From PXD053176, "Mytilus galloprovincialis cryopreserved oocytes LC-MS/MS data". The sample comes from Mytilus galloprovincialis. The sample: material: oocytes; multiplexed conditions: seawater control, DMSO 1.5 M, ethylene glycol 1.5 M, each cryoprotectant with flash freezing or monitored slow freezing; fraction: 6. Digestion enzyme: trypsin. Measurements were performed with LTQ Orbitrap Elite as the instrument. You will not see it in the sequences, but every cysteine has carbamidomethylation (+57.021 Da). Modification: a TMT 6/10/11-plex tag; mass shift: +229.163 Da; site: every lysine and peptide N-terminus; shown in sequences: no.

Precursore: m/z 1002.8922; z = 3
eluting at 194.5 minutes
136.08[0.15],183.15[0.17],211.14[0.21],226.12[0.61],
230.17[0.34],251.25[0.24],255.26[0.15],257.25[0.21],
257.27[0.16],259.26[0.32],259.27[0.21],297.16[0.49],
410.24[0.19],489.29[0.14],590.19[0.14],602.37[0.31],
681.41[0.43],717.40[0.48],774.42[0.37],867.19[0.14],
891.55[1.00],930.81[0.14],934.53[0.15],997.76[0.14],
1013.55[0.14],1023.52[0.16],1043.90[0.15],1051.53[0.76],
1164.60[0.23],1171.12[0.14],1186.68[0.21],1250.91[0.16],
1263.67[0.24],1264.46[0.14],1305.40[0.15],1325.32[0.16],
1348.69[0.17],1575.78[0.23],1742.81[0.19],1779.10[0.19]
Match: GTTLN[+0.9840]GYNIVGDGTPQALIPIFTGK, 0.90
Chemical formula: C131[13C]8H222N30[15N]2O41 | From protein: DUF229 domain containing protein (MGAL_10B011742, A0A8B6GZP1) | Position in protein: 208-232 | Species: Mytilus galloprovincialis | Observed mass: 3005.655 Da | Order not shown by the fragments: G1-T3, Y7-N8, I9-V10, G11-I19, P20-I21, F22-K25
Fragment assignments:
891.55	y6
1051.53	b8
226.12	internal-PQ
297.16	internal-PQA
717.40	b5
681.41	y4
774.42	b6
230.17	intact tag
602.37	b4
1263.67	b10
1575.78	b14-H2O
211.14	internal-IP
410.24	internal-PQAL
183.15	internal-IP-CO
136.08	Y immonium
489.29	b3